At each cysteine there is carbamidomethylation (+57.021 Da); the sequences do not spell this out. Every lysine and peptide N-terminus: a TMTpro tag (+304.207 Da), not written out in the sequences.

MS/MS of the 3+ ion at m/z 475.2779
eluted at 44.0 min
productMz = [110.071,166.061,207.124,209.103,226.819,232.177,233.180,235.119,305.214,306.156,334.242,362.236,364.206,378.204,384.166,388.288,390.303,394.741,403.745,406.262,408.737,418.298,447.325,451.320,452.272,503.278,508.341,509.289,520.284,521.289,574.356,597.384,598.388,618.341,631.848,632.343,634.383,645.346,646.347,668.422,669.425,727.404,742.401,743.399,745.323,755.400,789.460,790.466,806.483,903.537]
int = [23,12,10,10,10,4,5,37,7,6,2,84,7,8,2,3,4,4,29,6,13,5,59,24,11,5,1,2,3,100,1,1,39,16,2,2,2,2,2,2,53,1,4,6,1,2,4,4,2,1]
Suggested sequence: TDPHAFK
Confidence: 99%
Chemical formula: C53[13C]14H104N12[15N]4O17; Error: +0.2 ppm; Bonds covered: 6 of 6; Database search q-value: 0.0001; Source protein: YkuD domain-containing protein (Bd1176, Q6MNR2); Residues: 181-187; Protein's organism: Bdellovibrio bacteriovorus; Order not fixed by the main ion series: none
Explained peaks:
110.071	immonium H
207.124	internal PH-CO
209.103	internal HA
235.119	internal PH
305.214	intact tag
306.156	internal PHA
378.204	b4²⁺
403.745	y4²⁺
406.262	b1
451.320	y1
452.272	y5²⁺
503.278	b2-H2O
521.289	b2
598.388	y2
618.341	b3
669.425	y3
727.404	a4
755.400	b4
789.460	y4-NH3
806.483	y4
903.537	y5

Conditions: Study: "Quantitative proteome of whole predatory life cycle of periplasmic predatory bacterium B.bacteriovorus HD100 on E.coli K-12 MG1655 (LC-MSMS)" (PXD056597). Sample source (organism): Bdellovibrio bacteriovorus HD100. Sample conditions: strain: HD100 and K-12 MG1655; material: cell pellet; genotype: wild type; medium: Ca/HEPES buffer. Protease: trypsin. Source instrument: Orbitrap Fusion Lumos.